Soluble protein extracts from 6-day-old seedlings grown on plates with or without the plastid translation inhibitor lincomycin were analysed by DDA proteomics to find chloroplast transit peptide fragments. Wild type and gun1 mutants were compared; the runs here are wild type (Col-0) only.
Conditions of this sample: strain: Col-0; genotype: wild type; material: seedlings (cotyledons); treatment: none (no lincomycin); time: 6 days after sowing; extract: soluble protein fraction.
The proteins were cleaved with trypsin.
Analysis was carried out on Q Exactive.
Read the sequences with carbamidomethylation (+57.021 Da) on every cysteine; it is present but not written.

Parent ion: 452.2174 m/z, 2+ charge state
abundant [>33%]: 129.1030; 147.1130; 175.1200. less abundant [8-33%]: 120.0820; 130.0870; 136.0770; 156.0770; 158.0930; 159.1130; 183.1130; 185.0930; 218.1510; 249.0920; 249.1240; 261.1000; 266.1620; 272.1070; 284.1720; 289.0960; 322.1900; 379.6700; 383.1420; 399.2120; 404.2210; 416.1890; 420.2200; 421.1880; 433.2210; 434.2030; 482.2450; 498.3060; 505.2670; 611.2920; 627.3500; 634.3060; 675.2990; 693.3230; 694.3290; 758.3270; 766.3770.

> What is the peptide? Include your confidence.
M(+15.99)EETLHK
Posterior probability: 99%

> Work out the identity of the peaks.
y1+ at 147.11, y2+ at 284.17, y4+ at 498.31, y5+ at 627.35, y1-H2O+ at 129.10, y1-NH3+ at 130.09, y2-H2O+ at 266.16, b6-CH4SO+ at 693.32, a2+ at 249.09, parent-CH4SO++ at 420.22

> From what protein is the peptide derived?
Chaperone protein ClpC1, chloroplastic (CLPC1, Q9FI56), residues 602 to 608.

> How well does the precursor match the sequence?
Referenced to the computed m/z of 452.2157, the error is +3.8 ppm.

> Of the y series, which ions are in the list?
y1, y2, y4 and y5.